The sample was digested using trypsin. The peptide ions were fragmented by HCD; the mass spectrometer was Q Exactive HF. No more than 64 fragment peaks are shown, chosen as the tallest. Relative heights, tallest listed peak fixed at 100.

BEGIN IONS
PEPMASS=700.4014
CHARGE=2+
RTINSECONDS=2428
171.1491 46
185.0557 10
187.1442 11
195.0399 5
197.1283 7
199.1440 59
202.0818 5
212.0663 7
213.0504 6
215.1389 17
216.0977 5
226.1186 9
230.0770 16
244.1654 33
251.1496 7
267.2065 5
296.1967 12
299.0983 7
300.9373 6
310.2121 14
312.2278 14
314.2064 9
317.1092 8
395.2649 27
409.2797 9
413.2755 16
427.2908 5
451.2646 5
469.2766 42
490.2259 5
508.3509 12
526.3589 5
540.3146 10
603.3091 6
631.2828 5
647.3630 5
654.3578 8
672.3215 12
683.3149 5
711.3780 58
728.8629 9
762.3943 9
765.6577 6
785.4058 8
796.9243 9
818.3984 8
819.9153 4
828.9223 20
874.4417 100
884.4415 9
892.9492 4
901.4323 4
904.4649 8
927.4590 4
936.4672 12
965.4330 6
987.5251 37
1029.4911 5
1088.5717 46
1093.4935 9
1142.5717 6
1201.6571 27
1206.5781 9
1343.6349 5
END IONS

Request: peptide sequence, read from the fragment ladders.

The precursor's neutral mass is 1398.788 Da, given m/z 700.4014 and charge 2+.

Take water plus a proton (19.018) as the start and read the y series from the C-terminus:
y2 244.1654: +225.1476 = possibly K + P (order not shown)
y4 469.2766: +225.1112 = possibly P + Q (order not shown)
y5 540.3146: +71.0380 = A
y6 654.3578: +114.0432 = N
y7 711.3780: +57.0202 = G
y8 874.4417: +163.0637 = Y
y9 987.5251: +113.0834 = L/I
y10 1088.5717: +101.0466 = T
y11 1201.6571: +113.0854 = L/I
MH+ exceeds the last y ion by 198.14, corresponding to a gap consistent with V + V

From the N-terminus, the b series, with one proton (1.007) as its origin:
b2 199.1440: +198.1367 = a gap consistent with V + V
b3 312.2278: +113.0838 = L/I
b4 413.2755: +101.0477 = T
b5 526.3589: +113.0834 = L/I

These steps get as far as [198.1367 Da]LTLYGNA[225.1112 Da][225.1476 Da], leaving the gaps open. Leu and Ile weigh the same, so both are written L.

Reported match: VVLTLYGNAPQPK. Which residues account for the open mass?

The gap of 198.1367 is VV, calculated 198.137.
The gap of 225.1112 is PQ, calculated 225.111.
The gap of 225.1476 is PK, calculated 225.148.
Whole peptide: calculated 1398.787 Da, measured 1398.788.

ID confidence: 99%
Ion assignments:
a2 171.1491
internal LT-CO 187.1442
internal LT-H2O 197.1283
b2 199.1440
internal LT 215.1389
internal PQ 226.1186
y2 244.1654
internal VLT-H2O 296.1967
b3 312.2278
internal VLT 314.2064
b4-H2O 395.2649
b4 413.2755
internal VLTL 427.2908
y4-H2O 451.2646
y4 469.2766
b5-H2O 508.3509
b5 526.3589
y5 540.3146
y6 654.3578
y7 711.3780
y8 874.4417
y9 987.5251
y10 1088.5717
y11 1201.6571